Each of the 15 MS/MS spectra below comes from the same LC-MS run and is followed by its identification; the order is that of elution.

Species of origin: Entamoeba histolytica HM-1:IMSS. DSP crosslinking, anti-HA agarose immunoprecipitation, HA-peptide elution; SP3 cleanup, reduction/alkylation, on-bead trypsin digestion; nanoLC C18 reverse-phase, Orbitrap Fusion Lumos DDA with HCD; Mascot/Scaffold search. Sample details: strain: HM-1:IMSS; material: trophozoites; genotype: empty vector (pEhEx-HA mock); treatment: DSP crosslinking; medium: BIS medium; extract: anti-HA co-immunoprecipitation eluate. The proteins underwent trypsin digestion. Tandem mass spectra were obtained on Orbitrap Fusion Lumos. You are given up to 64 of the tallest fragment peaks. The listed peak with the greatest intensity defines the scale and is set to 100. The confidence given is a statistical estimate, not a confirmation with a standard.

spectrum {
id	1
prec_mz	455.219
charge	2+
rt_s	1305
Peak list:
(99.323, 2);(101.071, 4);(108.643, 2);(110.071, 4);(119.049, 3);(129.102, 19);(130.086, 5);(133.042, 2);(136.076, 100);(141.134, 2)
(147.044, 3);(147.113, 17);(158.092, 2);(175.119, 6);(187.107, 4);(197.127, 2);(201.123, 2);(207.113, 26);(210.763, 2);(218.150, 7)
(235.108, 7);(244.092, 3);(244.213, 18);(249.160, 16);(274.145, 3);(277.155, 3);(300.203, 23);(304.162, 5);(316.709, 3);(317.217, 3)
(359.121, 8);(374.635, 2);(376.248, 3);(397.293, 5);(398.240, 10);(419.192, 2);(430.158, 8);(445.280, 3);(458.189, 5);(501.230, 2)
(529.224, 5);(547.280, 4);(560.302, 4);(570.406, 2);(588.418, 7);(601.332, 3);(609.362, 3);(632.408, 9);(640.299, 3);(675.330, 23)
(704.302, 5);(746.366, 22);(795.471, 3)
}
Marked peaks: 101.071 immonium Q; 129.102 y1-H2O; 130.086 y1-NH3; 136.076 immonium Y; 147.113 y1; 201.123 y2-NH3; 207.113 a2; 218.150 y2; 235.108 b2; 244.092 DQ internal; 317.217 y3; 359.121 DDQ internal; 430.158 ADDQ internal; 445.280 y4; 458.189 DDQV internal; 560.302 y5; 675.330 y6; 746.366 y7
Match: YADDQVAK, confident
Organism: Entamoeba histolytica
Precursor neutral mass: 908.423 Da
Order taken from the database: none

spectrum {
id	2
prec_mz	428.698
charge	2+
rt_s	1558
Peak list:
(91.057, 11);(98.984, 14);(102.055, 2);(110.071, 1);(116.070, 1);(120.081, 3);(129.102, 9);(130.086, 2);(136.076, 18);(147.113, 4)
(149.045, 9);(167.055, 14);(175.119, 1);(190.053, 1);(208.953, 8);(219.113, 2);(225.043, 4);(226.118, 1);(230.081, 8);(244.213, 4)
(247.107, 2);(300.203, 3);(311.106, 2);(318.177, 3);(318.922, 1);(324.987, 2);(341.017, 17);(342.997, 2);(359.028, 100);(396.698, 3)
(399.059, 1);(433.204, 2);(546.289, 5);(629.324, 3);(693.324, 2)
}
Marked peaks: 129.102 y1-H2O; 130.086 y1-NH3; 136.076 immonium Y; 147.113 y1; 247.107 b2-CH4SO; 311.106 b2; 318.177 y3; 396.698 precursor-CH4SO++; 433.204 y4; 546.289 y5; 629.324 y6-CH4SO; 693.324 y6
Match: YM[+15.9949]IDGNK, probable
Organism: Entamoeba histolytica
Precursor neutral mass: 855.381 Da
Order taken from the database: G5-N6

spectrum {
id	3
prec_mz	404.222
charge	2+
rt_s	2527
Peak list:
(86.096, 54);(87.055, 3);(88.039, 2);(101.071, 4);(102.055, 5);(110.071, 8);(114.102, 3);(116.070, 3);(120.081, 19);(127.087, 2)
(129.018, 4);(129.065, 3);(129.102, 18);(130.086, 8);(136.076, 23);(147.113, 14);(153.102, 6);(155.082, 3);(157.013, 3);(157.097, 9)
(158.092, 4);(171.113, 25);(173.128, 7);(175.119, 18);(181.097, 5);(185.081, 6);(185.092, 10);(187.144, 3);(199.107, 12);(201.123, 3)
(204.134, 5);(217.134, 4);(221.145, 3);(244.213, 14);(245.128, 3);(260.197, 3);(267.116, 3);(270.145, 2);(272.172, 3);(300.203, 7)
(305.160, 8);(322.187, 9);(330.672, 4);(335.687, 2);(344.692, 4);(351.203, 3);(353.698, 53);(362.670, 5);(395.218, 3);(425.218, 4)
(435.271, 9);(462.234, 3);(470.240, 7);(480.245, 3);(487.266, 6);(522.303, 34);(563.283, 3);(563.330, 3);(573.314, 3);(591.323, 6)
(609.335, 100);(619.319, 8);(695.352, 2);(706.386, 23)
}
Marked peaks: 86.096 immonium L/I; 120.081 immonium F; 157.097 PS-CO internal; 158.092 y1-NH3; 171.113 a2; 173.128 SI-CO internal; 175.119 y1; 181.097 b2-H2O; 185.092 PS internal; 199.107 b2; 201.123 SI internal; 305.160 y2-NH3; 322.187 y2; 344.692 y6-H2O++; 353.698 y6++; 395.218 precursor-H2O++; 435.271 y3; 522.303 y4; 591.323 y5-H2O; 609.335 y5; 706.386 y6
Match: TPSSIFR, confident
Organism: Entamoeba histolytica
Precursor neutral mass: 806.429 Da
Order taken from the database: none

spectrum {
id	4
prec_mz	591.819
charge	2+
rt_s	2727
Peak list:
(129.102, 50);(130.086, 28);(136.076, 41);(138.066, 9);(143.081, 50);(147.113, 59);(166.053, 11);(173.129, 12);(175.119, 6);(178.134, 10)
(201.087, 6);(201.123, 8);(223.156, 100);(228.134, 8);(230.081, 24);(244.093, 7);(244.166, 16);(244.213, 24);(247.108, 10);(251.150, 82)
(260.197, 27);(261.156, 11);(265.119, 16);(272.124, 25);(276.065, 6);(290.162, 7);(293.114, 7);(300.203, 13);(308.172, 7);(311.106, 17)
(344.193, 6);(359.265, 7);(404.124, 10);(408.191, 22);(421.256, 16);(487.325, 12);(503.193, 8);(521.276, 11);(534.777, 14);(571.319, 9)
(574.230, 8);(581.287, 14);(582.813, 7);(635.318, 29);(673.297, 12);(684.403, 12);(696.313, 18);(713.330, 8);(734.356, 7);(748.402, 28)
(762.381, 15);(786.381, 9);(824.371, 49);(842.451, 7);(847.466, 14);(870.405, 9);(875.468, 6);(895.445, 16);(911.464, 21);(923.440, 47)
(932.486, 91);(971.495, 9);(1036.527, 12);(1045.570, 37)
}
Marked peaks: 129.102 y1-H2O; 130.086 y1-NH3; 147.113 y1; 223.156 a2; 228.134 QV internal; 244.093 DQ internal; 251.150 b2; 260.197 y2; 276.065 C[+57.0215]D internal; 290.162 b3-H2O; 308.172 b3; 359.265 y3; 404.124 C[+57.0215]DQ internal; 421.256 b4; 487.325 y4; 503.193 C[+57.0215]DQV internal; 581.287 b5; 582.813 precursor-H2O++; 696.313 b6; 762.381 y6; 824.371 b7; 875.468 y7; 895.445 a8; 923.440 b8; 932.486 y8; 1036.527 b9; 1045.570 y9
Match: HLGIC[+57.0215]DQVIK, confident
Organism: Entamoeba histolytica
Precursor neutral mass: 1181.623 Da
Order taken from the database: none
Another precursor seems to contribute: AAEYLNIM[+15.9949]NK, 2+, precursor 591.79. Ions: 143.081 b2; 261.156 y2; 272.124 b3; 408.191 y3; 521.276 y4; 635.318 y5; 748.402 y6; 911.464 y7

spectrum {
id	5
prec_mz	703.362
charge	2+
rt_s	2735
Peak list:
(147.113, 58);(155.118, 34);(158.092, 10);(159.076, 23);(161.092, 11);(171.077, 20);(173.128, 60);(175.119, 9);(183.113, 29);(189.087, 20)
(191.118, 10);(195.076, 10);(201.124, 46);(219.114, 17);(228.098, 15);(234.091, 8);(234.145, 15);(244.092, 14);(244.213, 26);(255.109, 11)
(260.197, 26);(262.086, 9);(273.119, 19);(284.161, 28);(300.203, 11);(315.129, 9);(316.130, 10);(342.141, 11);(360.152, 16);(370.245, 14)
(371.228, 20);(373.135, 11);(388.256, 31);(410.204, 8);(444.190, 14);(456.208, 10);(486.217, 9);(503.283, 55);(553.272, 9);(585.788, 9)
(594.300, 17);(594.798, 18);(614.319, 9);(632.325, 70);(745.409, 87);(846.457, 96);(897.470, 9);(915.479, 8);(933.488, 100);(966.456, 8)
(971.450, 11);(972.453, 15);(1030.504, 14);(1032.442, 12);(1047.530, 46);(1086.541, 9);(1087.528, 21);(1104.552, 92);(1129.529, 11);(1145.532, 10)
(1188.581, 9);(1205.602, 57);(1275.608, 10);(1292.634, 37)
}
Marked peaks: 147.113 y1; 159.076 TG internal; 161.092 ST-CO internal; 171.077 ST-H2O internal; 173.128 a2; 183.113 b2-H2O; 189.087 ST internal; 201.124 b2; 244.092 DQ internal; 255.109 TGN-H2O internal; 260.197 y2; 273.119 TGN internal; 284.161 b3-H2O; 360.152 STGN internal; 370.245 y3-H2O; 371.228 y3-NH3; 373.135 EDQ internal; 388.256 y3; 456.208 b5-NH3; 486.217 LEDQ internal; 503.283 y4; 594.300 y11-H2O++; 594.798 y11-H2O++ iso1; 614.319 y5-H2O; 632.325 y5; 745.409 y6; 846.457 y7; 915.479 y8-H2O; 933.488 y8; 1030.504 y9-NH3; 1047.530 y9; 1086.541 y10-H2O; 1087.528 y10-NH3; 1104.552 y10; 1188.581 y11-NH3; 1205.602 y11; 1275.608 y12-NH3; 1292.634 y12
Match: LSTGNSTLEDQIK, confident
Organism: Entamoeba histolytica
Precursor neutral mass: 1404.709 Da
Order taken from the database: none

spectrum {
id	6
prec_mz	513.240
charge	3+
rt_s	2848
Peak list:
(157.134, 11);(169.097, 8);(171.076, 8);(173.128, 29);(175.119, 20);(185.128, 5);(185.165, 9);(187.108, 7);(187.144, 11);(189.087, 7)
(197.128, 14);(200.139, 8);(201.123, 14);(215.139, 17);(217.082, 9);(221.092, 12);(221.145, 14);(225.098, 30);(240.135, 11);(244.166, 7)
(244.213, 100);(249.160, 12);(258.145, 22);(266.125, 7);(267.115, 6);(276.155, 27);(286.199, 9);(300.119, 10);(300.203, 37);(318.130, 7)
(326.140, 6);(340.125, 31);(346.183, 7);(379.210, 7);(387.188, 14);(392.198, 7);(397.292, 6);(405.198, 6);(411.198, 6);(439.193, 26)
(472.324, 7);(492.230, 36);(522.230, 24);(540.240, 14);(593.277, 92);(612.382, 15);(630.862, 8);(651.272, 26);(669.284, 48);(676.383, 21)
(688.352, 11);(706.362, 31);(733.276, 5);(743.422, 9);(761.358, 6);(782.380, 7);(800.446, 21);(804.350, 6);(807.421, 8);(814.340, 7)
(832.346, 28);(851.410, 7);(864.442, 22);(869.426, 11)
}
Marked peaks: 171.076 TS-H2O internal; 173.128 VT-CO internal; 187.144 LT-CO internal; 189.087 TS internal; 197.128 LT-H2O internal; 201.123 VT internal; 215.139 LT internal; 217.082 SE internal; 225.098 b2; 258.145 y2-H2O; 276.155 y2; 300.119 TSE-H2O internal; 318.130 TSE internal; 326.140 b6-H2O++; 340.125 b3; 387.188 y3-H2O; 405.198 y3; 411.198 a4; 439.193 b4; 492.230 y4; 522.230 b5-H2O; 540.240 b5; 593.277 y5; 651.272 b6-H2O; 669.284 b6; 688.352 y6-H2O; 706.362 y6; 804.350 a7; 814.340 b7-H2O; 832.346 b7; 851.410 y7-H2O; 869.426 y7
Match: SHDVTEYLTSEEK, confident
Organism: Entamoeba histolytica
Precursor neutral mass: 1536.698 Da
Order taken from the database: S1-H2, E12-K13

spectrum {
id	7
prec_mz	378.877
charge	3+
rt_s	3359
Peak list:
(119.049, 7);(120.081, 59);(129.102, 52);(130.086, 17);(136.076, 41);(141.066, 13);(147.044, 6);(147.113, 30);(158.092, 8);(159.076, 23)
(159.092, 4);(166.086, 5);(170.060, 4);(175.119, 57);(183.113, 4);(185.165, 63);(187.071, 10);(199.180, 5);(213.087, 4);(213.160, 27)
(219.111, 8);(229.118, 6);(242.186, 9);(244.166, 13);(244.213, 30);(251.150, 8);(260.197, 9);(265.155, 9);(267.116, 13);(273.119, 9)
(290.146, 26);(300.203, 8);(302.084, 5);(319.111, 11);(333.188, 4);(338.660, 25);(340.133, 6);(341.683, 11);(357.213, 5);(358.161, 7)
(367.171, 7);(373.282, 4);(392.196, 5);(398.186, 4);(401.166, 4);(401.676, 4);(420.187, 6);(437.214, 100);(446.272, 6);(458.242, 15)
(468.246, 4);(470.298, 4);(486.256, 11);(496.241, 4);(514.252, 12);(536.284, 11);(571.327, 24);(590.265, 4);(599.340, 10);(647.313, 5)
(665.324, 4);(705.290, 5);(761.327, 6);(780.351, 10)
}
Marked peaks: 120.081 immonium F; 158.092 y1-NH3; 175.119 y1; 219.111 y3++; 242.186 b2; 273.119 y2-NH3; 290.146 y2; 357.213 KID internal; 358.161 IDE internal; 420.187 y3-NH3; 437.214 y3; 470.298 b4; 486.256 KIDE internal; 536.284 y4; 599.340 b5; 647.313 y5-H2O; 665.324 y5; 780.351 y6
Match: IKIDEVFDR, confident
Organism: Entamoeba histolytica
Precursor neutral mass: 1133.609 Da
Order taken from the database: I1-K2

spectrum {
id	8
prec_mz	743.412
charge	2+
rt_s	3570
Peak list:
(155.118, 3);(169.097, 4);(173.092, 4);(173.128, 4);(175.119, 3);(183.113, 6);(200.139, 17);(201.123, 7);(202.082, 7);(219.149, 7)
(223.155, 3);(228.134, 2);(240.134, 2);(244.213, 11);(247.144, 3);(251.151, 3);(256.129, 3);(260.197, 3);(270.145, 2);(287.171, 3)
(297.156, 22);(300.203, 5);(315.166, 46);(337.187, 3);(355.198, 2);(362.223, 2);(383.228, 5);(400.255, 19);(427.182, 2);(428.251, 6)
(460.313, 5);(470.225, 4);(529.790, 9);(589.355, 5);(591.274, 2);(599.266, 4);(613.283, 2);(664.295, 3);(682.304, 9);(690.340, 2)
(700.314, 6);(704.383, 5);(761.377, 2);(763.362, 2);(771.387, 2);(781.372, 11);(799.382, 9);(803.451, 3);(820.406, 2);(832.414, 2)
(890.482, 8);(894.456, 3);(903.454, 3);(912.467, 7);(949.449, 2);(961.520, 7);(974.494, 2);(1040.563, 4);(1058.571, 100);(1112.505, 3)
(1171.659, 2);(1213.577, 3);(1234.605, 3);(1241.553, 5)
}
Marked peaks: 169.097 PA internal; 173.128 a2; 183.113 b2-H2O; 200.139 NI-CO internal; 201.123 b2; 202.082 SN internal; 228.134 NI internal; 256.129 PAS internal; 260.197 y2; 287.171 a3; 297.156 b3-H2O; 315.166 b3; 355.198 PASV internal; 400.255 a4; 428.251 b4; 460.313 y4; 470.225 PASVD internal; 529.790 y10++; 589.355 y5; 599.266 PASVDE internal; 704.383 y6; 803.451 y7; 890.482 y8; 961.520 y9; 1040.563 y10-H2O; 1058.571 y10; 1171.659 y11
Match: LSNIPASVDETVIK, confident
Organism: Entamoeba histolytica
Precursor neutral mass: 1484.809 Da
Order taken from the database: L1-S2, T11-V12, I13-K14

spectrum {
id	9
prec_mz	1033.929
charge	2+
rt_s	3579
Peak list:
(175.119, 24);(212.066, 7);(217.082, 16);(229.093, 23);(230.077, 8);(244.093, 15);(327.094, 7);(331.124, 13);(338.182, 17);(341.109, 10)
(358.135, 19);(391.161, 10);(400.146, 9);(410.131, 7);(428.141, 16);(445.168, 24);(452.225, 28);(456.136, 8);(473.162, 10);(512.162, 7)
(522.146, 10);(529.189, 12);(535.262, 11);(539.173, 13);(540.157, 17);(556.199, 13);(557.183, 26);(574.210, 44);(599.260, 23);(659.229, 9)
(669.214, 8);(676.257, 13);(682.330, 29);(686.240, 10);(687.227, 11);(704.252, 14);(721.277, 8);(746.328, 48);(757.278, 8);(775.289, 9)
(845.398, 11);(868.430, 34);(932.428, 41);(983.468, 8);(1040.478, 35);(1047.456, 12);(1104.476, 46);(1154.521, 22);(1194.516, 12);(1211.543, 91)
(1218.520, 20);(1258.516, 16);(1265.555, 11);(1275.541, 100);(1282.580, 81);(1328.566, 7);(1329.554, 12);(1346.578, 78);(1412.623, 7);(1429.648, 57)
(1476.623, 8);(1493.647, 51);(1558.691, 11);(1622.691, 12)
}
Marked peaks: 175.119 y1; 217.082 b2; 229.093 NN internal; 230.077 DN internal; 244.093 NE internal; 331.124 b3; 338.182 y2; 358.135 NNE internal; 391.161 NEF internal; 428.141 b4-NH3; 445.168 b4; 452.225 y3; 473.162 DNNE internal; 535.262 y4-CH4SO; 556.199 b5-H2O; 557.183 b5-NH3; 574.210 b5; 599.260 y4; 682.330 y5-CH4SO; 704.252 b6-NH3; 721.277 b6; 746.328 y5; 775.289 b7-NH3; 845.398 y6; 868.430 y7-CH4SO; 932.428 y7; 1040.478 y9-CH4SO; 1047.456 y8; 1104.476 y9; 1154.521 y10-CH4SO; 1211.543 y11-CH4SO; 1218.520 y10; 1258.516 y11-NH3; 1275.541 y11; 1282.580 y12-CH4SO; 1328.566 y12-H2O; 1329.554 y12-NH3; 1346.578 y12; 1429.648 y13-CH4SO; 1476.623 y13-NH3; 1493.647 y13; 1558.691 y14-CH4SO; 1622.691 y14
Match: TDNNEFAGNGDSVFM[+15.9949]NYR, confident
Organism: Entamoeba histolytica
Precursor neutral mass: 2065.843 Da
Order taken from the database: T1-D2

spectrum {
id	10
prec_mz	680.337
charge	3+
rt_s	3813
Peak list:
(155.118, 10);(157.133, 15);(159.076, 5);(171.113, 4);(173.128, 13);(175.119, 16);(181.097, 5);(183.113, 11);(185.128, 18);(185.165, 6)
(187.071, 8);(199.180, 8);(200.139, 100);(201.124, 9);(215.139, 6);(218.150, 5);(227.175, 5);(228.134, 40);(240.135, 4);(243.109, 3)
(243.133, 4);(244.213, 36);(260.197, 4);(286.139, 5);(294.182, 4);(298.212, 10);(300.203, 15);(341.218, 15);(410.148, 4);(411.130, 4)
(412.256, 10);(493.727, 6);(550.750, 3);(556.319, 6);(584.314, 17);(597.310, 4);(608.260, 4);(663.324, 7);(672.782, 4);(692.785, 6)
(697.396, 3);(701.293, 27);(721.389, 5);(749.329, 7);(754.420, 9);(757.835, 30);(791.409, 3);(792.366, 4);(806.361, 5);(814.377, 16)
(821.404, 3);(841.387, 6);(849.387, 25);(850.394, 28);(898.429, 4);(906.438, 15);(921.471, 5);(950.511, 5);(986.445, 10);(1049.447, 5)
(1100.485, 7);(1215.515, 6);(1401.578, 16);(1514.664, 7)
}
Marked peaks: 157.133 IA-CO internal; 159.076 GE-CO internal; 171.113 LG internal; 173.128 SI-CO internal; 175.119 y1; 183.113 SI-H2O internal; 185.128 IA internal; 187.071 GE internal; 199.180 II-CO internal; 200.139 a2; 201.124 SI internal; 227.175 II internal; 228.134 b2; 298.212 IIA internal; 341.218 b3; 412.256 b4; 493.727 y8++; 550.750 y9++; 608.260 y10++; 663.324 y5; 672.782 y11++; 692.785 y12-NH3++; 701.293 y12++; 757.835 y13++; 792.366 y6; 814.377 y14++; 841.387 y15-NH3++; 849.387 y7; 906.438 y16++; 986.445 y8; 1100.485 y9; 1215.515 y10; 1401.578 y12; 1514.664 y13
Match: NIIAILGEDNHGEC[+57.0215]QSIR, confident
Organism: Entamoeba histolytica
Precursor neutral mass: 2037.989 Da
Order taken from the database: N1-I2, C14-I17

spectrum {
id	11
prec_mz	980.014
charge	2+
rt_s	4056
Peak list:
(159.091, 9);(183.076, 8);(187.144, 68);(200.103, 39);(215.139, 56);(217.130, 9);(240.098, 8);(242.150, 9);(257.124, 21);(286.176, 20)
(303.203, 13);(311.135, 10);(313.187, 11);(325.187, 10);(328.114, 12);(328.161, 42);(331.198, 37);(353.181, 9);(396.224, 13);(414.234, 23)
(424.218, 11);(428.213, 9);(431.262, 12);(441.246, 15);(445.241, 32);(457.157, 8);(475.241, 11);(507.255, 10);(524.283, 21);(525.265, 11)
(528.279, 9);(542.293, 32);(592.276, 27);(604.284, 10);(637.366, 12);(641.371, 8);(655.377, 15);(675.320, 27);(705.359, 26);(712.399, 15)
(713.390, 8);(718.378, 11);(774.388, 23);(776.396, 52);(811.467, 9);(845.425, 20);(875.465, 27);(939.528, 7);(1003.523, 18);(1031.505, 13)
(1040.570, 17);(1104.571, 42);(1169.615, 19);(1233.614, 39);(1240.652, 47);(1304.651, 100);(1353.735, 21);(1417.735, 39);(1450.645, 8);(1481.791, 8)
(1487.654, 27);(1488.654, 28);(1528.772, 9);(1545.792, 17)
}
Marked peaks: 187.144 a2; 200.103 AQ internal; 215.139 b2; 242.150 QI internal; 257.124 QQ internal; 286.176 b3; 313.187 y3-H2O; 328.161 AQQ internal; 331.198 y3; 396.224 b4-H2O; 414.234 b4; 428.213 y4-NH3; 441.246 IAQQ internal; 445.241 y4; 524.283 b5-H2O; 525.265 b5-NH3; 528.279 y5-CH4SO; 542.293 b5; 592.276 y5; 637.366 b6-H2O; 655.377 b6; 705.359 y6; 712.399 y7-CH4SO; 776.396 y7; 811.467 y8-CH4SO; 875.465 y8; 939.528 y9-CH4SO; 1003.523 y9; 1040.570 y10-CH4SO; 1104.571 y10; 1169.615 y11-CH4SO; 1233.614 y11; 1240.652 y12-CH4SO; 1304.651 y12; 1353.735 y13-CH4SO; 1417.735 y13; 1481.791 y14-CH4SO; 1528.772 y14-NH3; 1545.792 y14
Match: TIAQQIAETQVALM[+15.9949]NPSK, confident
Precursor neutral mass: 1958.013 Da
Order taken from the database: T1-I2, P16-K18
Another precursor seems to contribute: KPYVETPDYNNEPDDEWAVAEWNR, 3+, precursor 979.77. Ions: 475.241 y3; 604.284 y4; 675.320 y5; 718.378 b6; 774.388 y6; 845.425 y7; 1031.505 y8; 1450.645 b12; 1487.654 y12

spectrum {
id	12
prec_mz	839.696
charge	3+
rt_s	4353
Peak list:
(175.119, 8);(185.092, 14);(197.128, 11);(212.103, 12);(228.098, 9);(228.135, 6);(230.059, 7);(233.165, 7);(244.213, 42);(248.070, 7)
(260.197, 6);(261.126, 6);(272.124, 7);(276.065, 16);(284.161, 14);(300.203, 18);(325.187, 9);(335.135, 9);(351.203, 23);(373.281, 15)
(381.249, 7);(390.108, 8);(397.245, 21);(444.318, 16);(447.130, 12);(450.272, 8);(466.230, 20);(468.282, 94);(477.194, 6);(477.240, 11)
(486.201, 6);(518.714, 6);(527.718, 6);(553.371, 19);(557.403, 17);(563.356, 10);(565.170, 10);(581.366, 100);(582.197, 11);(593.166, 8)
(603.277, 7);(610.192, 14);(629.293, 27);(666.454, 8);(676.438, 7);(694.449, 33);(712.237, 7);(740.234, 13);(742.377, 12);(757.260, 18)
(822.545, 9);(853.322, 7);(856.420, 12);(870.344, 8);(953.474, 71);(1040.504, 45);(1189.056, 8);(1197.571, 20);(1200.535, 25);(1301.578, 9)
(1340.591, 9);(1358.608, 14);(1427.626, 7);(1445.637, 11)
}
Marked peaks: 248.070 a2; 276.065 b2; 325.187 PNL internal; 335.135 NGY internal; 351.203 y3; 390.108 b3; 447.130 b4; 466.230 y4; 477.240 y8++; 582.197 a5; 593.166 b5-NH3; 603.277 PNLYD internal; 610.192 b5; 629.293 y5; 740.234 b6-NH3; 742.377 y6; 757.260 b6; 853.322 b7-NH3; 856.420 y7; 870.344 b7; 953.474 y8; 1040.504 y9; 1200.535 y10; 1301.578 y11; 1340.591 y12-H2O; 1358.608 y12; 1427.626 y13-H2O; 1445.637 y13
Match: C[+57.0215]DNGYFLTTSGTC[+57.0215]SPNLYDGFK, confident
Organism: Entamoeba histolytica
Precursor neutral mass: 2516.066 Da
Order taken from the database: C1-D2, G20-K22

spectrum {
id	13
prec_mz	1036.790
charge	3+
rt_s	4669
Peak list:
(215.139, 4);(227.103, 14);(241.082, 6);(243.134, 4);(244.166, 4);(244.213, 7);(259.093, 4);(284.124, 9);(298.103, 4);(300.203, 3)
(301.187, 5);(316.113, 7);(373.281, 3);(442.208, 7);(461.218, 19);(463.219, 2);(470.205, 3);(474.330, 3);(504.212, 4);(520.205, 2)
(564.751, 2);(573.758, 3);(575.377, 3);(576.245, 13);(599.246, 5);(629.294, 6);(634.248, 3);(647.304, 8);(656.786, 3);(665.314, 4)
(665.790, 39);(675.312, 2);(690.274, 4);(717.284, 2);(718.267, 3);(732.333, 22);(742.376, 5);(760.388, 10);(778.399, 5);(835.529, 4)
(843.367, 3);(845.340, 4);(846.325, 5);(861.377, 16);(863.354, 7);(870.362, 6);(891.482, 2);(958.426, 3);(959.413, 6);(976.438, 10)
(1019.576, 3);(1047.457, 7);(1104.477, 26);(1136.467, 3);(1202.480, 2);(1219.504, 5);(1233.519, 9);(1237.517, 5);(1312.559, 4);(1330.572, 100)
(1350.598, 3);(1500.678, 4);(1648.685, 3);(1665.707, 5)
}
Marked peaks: 215.139 TL internal; 227.103 PE internal; 241.082 EE-H2O internal; 243.134 LE internal; 244.166 y2; 259.093 EE internal; 284.124 PEG internal; 298.103 EDA-H2O internal; 301.187 y3; 316.113 EDA internal; 461.218 y4; 470.205 PEGW internal; 504.212 C[+57.0215]TLE internal; 520.205 b5; 576.245 y5; 599.246 PEGWE internal; 634.248 b6; 656.786 y12-H2O++; 665.790 y12++; 675.312 y6; 717.284 b7-H2O; 718.267 b7-NH3; 732.333 y7; 843.367 y8-H2O; 845.340 b8-H2O; 846.325 b8-NH3; 861.377 y8; 863.354 b8; 958.426 b9-H2O; 959.413 b9-NH3; 976.438 b9; 1047.457 y9; 1104.477 y10; 1136.467 b10; 1219.504 b11-H2O; 1233.519 y11; 1237.517 b11; 1312.559 y12-H2O; 1330.572 y12; 1350.598 b12; 1500.678 y14; 1648.685 b15-NH3; 1665.707 b15
Match: FGEDANTQIC[+57.0215]TLEEGIPEGWEGVDC[+57.0215]GPK, confident
Organism: Entamoeba histolytica
Precursor neutral mass: 3107.348 Da
Order taken from the database: F1-A5, T7-Q8, P27-K28

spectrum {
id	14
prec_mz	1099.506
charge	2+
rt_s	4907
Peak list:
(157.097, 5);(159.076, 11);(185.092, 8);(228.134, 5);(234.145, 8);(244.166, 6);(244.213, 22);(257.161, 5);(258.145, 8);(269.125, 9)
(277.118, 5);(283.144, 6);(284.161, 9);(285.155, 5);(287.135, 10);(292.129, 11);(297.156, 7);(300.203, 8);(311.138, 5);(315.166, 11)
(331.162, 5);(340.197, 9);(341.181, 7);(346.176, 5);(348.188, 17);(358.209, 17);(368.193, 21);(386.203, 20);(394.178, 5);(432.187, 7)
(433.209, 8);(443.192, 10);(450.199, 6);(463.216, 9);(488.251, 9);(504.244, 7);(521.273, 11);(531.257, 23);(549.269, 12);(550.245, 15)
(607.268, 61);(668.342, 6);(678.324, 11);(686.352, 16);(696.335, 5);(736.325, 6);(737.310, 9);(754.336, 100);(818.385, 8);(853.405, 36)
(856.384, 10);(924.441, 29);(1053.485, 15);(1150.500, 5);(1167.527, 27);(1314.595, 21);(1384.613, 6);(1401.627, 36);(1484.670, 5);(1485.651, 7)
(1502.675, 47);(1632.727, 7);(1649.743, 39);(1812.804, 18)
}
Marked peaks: 157.097 GV internal; 159.076 b2; 228.134 VGA internal; 234.145 y2; 258.145 b3; 283.144 YF-CO internal; 285.155 GVGA internal; 292.129 GAY internal; 297.156 b4-H2O; 311.138 YF internal; 315.166 b4; 331.162 y3-NH3; 348.188 y3; 358.209 a5; 368.193 b5-H2O; 386.203 b5; 450.199 TSFN internal; 463.216 y4; 521.273 a6; 531.257 b6-H2O; 549.269 b6; 550.245 y5; 607.268 y6; 668.342 a7; 678.324 b7-H2O; 696.335 b7; 736.325 y7-H2O; 737.310 y7-NH3; 754.336 y7; 853.405 y8; 924.441 y9; 1053.485 y10; 1150.500 y11-NH3; 1167.527 y11; 1314.595 y12; 1384.613 y13-NH3; 1401.627 y13; 1484.670 y14-H2O; 1485.651 y14-NH3; 1502.675 y14; 1632.727 y15-NH3; 1649.743 y15; 1812.804 y16
Match: TGVGAYFTSFNEAVFGSDNSK, confident
Organism: Entamoeba histolytica
Precursor neutral mass: 2196.997 Da
Order taken from the database: T1-G2, S20-K21

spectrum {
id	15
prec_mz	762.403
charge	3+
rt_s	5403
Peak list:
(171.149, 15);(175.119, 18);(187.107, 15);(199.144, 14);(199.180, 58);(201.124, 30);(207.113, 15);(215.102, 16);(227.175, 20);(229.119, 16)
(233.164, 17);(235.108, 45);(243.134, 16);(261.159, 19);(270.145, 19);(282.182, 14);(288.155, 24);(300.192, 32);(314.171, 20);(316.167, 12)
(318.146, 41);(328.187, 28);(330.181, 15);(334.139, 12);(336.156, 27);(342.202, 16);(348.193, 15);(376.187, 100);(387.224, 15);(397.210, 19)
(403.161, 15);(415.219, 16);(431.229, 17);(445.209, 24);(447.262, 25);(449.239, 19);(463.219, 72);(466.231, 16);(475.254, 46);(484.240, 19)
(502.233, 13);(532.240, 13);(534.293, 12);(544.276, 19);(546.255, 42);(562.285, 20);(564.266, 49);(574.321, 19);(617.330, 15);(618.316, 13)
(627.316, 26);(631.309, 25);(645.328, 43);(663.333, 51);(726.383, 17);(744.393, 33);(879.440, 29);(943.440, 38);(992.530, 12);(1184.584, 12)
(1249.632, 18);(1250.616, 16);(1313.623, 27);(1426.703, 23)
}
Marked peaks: 175.119 y1; 199.180 a2; 227.175 b2; 342.202 b3; 463.219 y8-H2O++; 879.440 y8-CH4SO; 943.440 y8; 992.530 y9-CH4SO; 1184.584 y10; 1249.632 y11-CH4SO; 1313.623 y11; 1426.703 y12
Match: ILDAFSVLIEQIGNM[+15.9949]AELHR, probable
Organism: Entamoeba histolytica
Precursor neutral mass: 2284.187 Da
Order taken from the database: A4-L8, Q11-I12, G13-H19